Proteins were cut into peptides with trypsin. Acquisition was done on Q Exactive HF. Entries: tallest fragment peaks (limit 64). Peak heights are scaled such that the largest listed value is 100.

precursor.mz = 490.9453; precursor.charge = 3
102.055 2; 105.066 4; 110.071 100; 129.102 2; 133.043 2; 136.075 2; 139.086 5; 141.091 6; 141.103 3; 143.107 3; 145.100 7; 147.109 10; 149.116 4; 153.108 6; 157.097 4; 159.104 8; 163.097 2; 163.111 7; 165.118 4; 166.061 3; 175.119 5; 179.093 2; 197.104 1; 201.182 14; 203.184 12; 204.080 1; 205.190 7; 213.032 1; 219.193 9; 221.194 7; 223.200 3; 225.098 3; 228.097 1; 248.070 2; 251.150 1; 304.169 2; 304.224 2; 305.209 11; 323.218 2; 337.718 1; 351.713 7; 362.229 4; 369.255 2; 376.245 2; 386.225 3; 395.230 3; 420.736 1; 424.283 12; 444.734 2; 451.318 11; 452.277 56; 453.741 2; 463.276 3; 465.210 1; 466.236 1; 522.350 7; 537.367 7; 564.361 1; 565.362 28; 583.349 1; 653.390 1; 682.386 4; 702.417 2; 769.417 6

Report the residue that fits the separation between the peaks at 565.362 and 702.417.
The gap equals 137.055 and corresponds to histidine (H), which has a residue mass of 137.059.

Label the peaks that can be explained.
110.071	immonium H
452.277	b1
565.362	b2
424.283	a1
305.209	tag ion
451.318	y1
537.367	a2
522.350	y2
351.713	b3(2+)
769.417	y4
682.386	y3
225.098	int(HS)
395.230	b4(2+)
386.225	b4-18(2+)
133.043	immonium C(cam)
248.070	int(SC(cam))
702.417	b3
453.741	y5(2+)
444.734	y5-18(2+)
197.104	int(HS-28)
251.150	int(IH)
466.236	b5-18(2+)

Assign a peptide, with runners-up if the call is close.
(itraq8)-FIHSC(cam)AK(itraq8) (98%)